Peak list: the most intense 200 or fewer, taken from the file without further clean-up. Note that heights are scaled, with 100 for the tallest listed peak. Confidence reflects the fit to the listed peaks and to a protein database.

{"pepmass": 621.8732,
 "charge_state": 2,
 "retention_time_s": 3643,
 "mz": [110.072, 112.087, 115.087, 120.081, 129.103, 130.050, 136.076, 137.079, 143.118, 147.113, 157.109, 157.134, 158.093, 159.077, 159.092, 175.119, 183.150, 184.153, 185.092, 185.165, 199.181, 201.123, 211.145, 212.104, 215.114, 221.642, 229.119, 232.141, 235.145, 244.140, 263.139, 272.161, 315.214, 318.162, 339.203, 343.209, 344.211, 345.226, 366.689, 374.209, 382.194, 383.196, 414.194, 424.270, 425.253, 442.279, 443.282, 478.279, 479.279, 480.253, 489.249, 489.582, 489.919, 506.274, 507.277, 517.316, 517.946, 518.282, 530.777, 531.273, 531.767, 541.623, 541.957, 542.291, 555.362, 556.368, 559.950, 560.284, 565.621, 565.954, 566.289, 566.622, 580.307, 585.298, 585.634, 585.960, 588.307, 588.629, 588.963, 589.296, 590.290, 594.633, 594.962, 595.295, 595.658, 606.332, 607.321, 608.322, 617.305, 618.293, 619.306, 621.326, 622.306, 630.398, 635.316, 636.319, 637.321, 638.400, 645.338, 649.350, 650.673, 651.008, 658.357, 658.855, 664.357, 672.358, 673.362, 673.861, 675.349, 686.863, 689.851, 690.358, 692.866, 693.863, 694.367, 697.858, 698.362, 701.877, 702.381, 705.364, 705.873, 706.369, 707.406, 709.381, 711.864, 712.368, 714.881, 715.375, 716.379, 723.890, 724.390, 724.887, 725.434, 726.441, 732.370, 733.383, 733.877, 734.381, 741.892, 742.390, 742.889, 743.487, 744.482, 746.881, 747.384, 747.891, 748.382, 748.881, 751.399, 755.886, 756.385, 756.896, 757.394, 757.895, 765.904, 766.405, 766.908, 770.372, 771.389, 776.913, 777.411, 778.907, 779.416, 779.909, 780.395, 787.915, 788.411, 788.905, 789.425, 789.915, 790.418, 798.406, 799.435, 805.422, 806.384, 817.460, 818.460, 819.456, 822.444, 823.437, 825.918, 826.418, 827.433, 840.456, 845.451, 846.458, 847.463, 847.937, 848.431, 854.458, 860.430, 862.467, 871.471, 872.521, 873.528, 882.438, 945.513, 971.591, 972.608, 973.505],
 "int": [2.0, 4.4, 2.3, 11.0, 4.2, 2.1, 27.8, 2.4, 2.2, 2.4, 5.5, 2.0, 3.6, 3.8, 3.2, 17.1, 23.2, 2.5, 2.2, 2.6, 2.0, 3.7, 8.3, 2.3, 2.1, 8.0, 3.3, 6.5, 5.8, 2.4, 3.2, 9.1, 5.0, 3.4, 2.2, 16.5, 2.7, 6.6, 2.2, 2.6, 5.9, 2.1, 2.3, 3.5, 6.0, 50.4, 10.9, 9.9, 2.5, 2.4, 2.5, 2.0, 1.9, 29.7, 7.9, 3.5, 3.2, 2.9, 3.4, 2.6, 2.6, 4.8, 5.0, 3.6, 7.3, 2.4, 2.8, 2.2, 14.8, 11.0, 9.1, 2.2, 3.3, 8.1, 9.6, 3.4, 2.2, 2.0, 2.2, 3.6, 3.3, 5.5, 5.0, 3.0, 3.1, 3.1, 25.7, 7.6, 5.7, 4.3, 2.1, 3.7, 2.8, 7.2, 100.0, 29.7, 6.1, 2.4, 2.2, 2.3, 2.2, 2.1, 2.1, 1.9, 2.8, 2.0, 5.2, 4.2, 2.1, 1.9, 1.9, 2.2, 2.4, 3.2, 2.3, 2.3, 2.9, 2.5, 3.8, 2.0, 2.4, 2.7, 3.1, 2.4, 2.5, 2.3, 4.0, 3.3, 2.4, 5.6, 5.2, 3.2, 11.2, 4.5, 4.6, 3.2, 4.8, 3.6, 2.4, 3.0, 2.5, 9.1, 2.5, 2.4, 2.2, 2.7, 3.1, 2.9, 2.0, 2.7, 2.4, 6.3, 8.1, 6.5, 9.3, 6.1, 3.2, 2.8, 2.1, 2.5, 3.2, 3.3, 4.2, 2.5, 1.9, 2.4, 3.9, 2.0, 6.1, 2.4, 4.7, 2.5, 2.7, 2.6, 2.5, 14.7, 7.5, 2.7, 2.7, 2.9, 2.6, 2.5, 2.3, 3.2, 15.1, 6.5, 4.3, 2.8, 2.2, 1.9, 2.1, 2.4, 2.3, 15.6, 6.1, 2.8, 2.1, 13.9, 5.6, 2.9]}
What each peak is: y1+ at 175.12 | y7+ at 872.52 | y8+ at 971.59 | b3+ at 272.16 | y6+ at 743.49 | y5+ at 630.40 | y7+ M+1 at 873.53 | y1-H2O+ at 157.11 | Imm-R-NH3 at 112.09 | b2+ at 159.08 | y1-NH3+ at 158.09 | y4+ at 517.32
Sequences that fit:
#1 TGIVEILQTLR (confidence 90%)
PTMs: none
Formula: C55H99N15O17
Calculated mass: 1241.7343 Da
Precursor error: -2.0 ppm
Matched intensity: 9%
Bonds covered: 7 of 10
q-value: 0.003
Order not shown by the fragments: T1-G2, Q8-L10

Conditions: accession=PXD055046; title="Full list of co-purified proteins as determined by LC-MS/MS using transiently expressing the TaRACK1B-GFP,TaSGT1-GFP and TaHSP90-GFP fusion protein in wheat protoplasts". Species: Triticum aestivum. Sample details: material: protoplasts; genotype: transient expression of TaSGT1-GFP; treatment: bait TaSGT1-GFP; time: 16 h after transfection; extract: immunoprecipitation eluate. Cleavage enzyme: trypsin. Fragmentation was done with HCD.